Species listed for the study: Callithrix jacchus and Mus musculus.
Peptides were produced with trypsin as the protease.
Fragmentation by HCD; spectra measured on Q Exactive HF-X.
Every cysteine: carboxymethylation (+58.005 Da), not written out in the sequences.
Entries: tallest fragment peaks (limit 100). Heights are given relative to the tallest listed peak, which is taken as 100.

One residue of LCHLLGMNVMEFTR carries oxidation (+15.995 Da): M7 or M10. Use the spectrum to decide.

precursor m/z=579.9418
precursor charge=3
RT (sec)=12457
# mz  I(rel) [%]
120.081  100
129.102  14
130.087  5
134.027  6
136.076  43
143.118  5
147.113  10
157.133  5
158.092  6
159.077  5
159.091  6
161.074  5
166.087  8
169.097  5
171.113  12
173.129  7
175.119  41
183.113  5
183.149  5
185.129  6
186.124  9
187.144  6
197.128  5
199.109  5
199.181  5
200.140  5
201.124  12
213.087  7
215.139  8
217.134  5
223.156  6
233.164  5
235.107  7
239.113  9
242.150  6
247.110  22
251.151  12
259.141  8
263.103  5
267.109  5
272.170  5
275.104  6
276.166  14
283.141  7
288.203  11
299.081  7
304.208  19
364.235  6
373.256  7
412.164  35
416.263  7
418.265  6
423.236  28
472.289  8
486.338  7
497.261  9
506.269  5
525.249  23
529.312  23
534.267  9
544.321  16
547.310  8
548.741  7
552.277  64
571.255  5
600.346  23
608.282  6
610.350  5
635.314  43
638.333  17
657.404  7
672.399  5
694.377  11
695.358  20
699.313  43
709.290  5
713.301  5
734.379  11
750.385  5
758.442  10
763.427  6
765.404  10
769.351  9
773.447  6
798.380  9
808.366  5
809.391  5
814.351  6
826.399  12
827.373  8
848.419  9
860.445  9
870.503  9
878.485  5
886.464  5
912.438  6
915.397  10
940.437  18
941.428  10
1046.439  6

Assigned site M10: LCHLLGMNVM[+15.9949]EFTR. When tested against y5 at 699.313, b7 at 826.399 and b8 at 940.437, the placement at M10 holds and the placement at M7 does not.

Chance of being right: 99%
Peak labels:
m/z 175.119: y1
m/z 276.166: y2
m/z 423.236: y3
m/z 552.277: y4
m/z 699.313: y5
m/z 798.380: y6
m/z 275.104: b2
m/z 412.164: b3
m/z 525.249: b4
m/z 638.333: b5
m/z 695.358: b6
m/z 826.399: b7
m/z 940.437: b8
m/z 158.092: y1-17
m/z 259.141: y2-17
m/z 534.267: y4-18
m/z 635.314: y5-64
m/z 734.379: y6-64
m/z 247.110: a2
m/z 912.438: a8
m/z 143.118: int(LG-28)
m/z 171.113: int(LG)
m/z 223.156: int(HL-28)
m/z 251.151: int(HL)
m/z 299.081: int(CH)
m/z 364.235: int(HLL)
m/z 120.081: imm. F
Likely interfering peptide: CLLLHEVPTGEIVVR, 3+, precursor 579.32. Ions: y3 373.256, y4 486.338, y6 672.399, y7 773.447, y8 870.503